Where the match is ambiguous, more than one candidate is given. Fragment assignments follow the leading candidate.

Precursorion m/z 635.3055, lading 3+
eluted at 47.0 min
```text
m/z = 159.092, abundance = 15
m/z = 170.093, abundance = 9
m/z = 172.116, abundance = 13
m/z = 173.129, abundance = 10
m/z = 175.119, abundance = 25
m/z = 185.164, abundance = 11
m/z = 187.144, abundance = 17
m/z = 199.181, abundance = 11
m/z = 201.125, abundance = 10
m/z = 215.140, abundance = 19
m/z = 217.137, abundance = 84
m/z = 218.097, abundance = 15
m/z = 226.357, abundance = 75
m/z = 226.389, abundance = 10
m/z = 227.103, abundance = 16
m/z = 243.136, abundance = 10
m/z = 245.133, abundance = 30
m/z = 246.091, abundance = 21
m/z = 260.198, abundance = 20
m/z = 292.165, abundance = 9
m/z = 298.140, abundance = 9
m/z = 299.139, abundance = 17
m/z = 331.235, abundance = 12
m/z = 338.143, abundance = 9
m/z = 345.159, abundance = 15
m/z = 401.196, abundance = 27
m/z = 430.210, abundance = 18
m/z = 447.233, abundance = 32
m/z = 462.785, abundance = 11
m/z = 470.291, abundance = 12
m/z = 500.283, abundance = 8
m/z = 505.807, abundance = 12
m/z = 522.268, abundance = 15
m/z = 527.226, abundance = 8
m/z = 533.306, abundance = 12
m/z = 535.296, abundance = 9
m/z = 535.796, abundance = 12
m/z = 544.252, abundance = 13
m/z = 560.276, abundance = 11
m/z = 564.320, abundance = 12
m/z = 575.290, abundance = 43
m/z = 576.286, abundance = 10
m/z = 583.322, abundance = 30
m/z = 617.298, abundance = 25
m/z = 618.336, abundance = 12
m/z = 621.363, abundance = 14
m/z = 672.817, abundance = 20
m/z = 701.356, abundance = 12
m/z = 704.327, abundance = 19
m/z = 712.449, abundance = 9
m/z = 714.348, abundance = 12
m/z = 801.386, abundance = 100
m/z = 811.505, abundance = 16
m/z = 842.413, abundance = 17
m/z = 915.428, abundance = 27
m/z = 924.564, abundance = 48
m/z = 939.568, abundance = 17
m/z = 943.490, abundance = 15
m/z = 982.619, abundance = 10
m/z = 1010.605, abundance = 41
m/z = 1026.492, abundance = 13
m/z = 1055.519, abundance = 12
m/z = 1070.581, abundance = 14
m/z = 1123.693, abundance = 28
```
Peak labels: 175.119 = y1, 447.233 = y5, 575.290 = y6, 704.327 = y7, 801.386 = y8, 401.196 = y8^2+, 915.428 = y9, 672.817 = y13^2+, 245.133 = b2, 560.276 = b5, 714.348 = b7, 430.210 = y5-NH3, 217.137 = a2, 544.252 = internal PGFQN
Possible identities:
1. MIVDTPGFQNPEQGGSAR, confident
Modified residues: none
Molecular formula: C80H126N24O28S
Theoretical neutral mass: 1902.8894 Da
Error: +2.8 ppm
Matched intensity: 36%
Species: Homo sapiens
Termini: one end was not made by the enzyme
Order taken from the database: M1-I2, V3-T5, P6-G7, F8-Q9, G14-A17

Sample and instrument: Sample species: Homo sapiens. Experimental condition: strain: MCF7; material: cells; extract: pan-14-3-3 immunoprecipitation. Protein digestion was performed with trypsin. Mass spectrometer Orbitrap Exploris 480, fragmentation HCD.